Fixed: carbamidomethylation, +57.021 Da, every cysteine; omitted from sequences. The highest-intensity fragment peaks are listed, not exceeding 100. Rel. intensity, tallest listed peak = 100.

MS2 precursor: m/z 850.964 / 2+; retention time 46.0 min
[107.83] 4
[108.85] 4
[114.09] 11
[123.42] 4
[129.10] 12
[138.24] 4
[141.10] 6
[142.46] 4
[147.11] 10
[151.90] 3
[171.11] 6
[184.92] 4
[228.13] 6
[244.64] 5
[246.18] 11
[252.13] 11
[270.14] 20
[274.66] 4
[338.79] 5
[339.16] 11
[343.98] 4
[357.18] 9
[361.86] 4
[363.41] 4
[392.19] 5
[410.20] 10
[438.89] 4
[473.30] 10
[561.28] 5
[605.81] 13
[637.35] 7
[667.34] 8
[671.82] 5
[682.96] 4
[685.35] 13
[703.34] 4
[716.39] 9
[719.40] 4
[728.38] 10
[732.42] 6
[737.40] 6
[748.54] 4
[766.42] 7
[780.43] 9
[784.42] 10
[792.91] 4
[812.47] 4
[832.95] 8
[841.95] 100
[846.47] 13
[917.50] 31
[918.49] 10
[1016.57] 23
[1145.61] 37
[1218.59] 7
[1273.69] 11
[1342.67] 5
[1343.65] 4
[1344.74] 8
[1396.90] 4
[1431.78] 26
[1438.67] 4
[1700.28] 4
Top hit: (ac)-VQSAKEVANSTANLVK
Estimated probability: 99%
Not ruled out: none found
Formula: C72H125N21O26 | Theoretical neutral mass: 1699.9105 Da
Interpreted peaks:
841.95 → prec-H2O++
1145.61 → y11
917.50 → y9
1431.78 → y14
1016.57 → y10
270.14 → b2
685.35 → b6
846.47 → y8
605.81 → b12-H2O++
129.10 → y1-H2O
339.16 → b3-H2O
246.18 → y2
252.13 → b2-H2O
114.09 → a1
1273.69 → y12
473.30 → y4
147.11 → y1
784.42 → b7
728.38 → b14++
410.20 → b4-H2O
357.18 → b3
716.39 → y14++
780.43 → y15++
667.34 → b6-H2O
1344.74 → y13
637.35 → y12++
766.42 → b7-H2O
171.11 → int(VA)
732.42 → y7
228.13 → int(NL)
1342.67 → b13

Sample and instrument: The analysed material came from Homo sapiens. Ions fragmented via HCD.